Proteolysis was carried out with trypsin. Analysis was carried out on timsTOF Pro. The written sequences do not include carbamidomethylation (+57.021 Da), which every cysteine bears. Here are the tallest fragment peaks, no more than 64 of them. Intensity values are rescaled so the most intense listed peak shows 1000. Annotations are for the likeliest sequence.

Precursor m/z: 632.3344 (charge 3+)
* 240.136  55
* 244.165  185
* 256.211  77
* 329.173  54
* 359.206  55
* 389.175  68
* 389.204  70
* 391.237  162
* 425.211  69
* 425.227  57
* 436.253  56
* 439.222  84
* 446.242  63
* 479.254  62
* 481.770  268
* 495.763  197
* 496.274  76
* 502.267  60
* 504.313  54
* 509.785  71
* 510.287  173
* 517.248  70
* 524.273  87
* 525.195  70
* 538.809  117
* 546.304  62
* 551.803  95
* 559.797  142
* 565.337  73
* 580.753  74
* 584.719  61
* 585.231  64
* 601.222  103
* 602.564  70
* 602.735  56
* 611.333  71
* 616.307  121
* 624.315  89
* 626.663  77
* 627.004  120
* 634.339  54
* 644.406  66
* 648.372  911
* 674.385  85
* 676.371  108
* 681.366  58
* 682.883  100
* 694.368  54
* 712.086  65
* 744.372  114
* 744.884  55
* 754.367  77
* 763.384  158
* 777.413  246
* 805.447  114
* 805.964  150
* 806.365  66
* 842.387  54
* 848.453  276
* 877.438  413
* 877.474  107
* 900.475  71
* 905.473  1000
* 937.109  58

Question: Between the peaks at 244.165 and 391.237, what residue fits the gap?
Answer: Peak-to-peak difference 147.072; matches phenylalanine (F), residue mass 147.068.

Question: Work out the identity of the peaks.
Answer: 244.17 y2, 389.20 y7++, 391.24 y3, 439.22 b8++, 495.76 b9++, 504.31 y4, 509.79 y10++, 524.27 b10++, 559.80 b11++, 624.32 b12++, 626.66 prec-NH3+++, 648.37 y6, 676.37 b6, 744.37 b15-NH3++, 754.37 y15-NH3++, 763.38 b7, 777.41 y7, 848.45 y8, 877.44 b8, 905.47 y9

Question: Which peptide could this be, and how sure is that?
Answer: LKETGFSNLGAEGSIFPK
Est. probability: 99%
Next best: none found

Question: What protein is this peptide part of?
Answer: Mucin 13, cell surface associated (MUC13, E1BAQ3), residues 258 to 275.

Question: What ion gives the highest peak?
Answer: The peak at m/z 905.473 is the ion y9, which here means the last 9 residues (GAEGSIFPK), charge 1+.